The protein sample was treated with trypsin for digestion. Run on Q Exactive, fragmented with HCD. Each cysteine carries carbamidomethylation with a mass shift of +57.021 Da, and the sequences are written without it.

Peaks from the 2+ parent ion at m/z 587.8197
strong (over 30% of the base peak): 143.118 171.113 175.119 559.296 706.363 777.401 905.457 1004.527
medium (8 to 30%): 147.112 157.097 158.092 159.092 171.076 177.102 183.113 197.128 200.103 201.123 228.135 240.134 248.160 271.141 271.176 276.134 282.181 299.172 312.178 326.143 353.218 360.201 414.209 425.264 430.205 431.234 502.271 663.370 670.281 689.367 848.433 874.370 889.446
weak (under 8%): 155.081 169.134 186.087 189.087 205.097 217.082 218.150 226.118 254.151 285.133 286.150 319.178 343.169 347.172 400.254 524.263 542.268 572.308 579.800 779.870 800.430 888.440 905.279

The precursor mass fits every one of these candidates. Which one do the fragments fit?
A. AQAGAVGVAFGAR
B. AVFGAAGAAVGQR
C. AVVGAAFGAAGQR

C fits best. b and y ion matches: 3 for A, 5 for B and 11 for C.

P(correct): 0.99
Marked peaks: 905.457 [y10] | 559.296 [y6] | 706.363 [y7] | 777.401 [y8] | 143.118 [a2] | 171.113 [b2] | 175.119 [y1] | 1004.527 [y11] | 228.135 [VGA internal] | 177.102 [FG-CO internal] | 157.097 [VG internal] | 848.433 [y9] | 431.234 [y4] | 200.103 [GAA internal] | 299.172 [VGAA internal] | 502.271 [y5] | 158.092 [y1-NH3] | 414.209 [y4-NH3] | 360.201 [y3] | 276.134 [AFG internal] | 186.087 [GQ internal] | 347.172 [GAAF internal] | 343.169 [y3-NH3] | 205.097 [FG internal] | 286.150 [y2-NH3] | 888.440 [y10-NH3] | 542.268 [y6-NH3]